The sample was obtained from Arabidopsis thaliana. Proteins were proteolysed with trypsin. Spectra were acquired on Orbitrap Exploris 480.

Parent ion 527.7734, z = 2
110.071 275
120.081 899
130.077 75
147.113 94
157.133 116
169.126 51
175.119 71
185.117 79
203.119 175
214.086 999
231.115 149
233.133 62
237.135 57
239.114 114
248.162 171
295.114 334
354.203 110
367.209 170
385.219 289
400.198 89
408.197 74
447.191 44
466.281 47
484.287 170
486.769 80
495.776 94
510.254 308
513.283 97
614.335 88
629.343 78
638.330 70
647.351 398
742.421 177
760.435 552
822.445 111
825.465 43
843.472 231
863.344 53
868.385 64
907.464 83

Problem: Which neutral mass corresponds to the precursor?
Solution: 1053.532 Da, calculated as (m/z − 1.00728) × 2.

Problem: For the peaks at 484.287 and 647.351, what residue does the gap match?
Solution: Taking the difference yields 163.064, in agreement with tyrosine (Y), residue mass 163.063.

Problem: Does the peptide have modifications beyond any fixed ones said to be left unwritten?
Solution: Yes. Mods: oxidation on M2.

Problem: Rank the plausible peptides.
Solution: FM[+15.9949]IYVHTK
Est. probability: 99%

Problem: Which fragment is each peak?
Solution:
- 147.113: y1
- 248.162: y2
- 385.219: y3
- 484.287: y4
- 647.351: y5
- 760.435: y6
- 907.464: y7
- 295.114: b2
- 408.197: b3
- 367.209: y3-H2O
- 466.281: y4-H2O
- 629.343: y5-H2O
- 742.421: y6-H2O
- 843.472: y7-CH4SO
- 495.776: p-CH4SO^2
- 237.135: VH internal
- 239.114: HT internal
- 400.198: YVH internal
- 513.283: IYVH internal
- 110.071: imm H
- 120.081: imm F

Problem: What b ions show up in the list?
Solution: b2 and b3.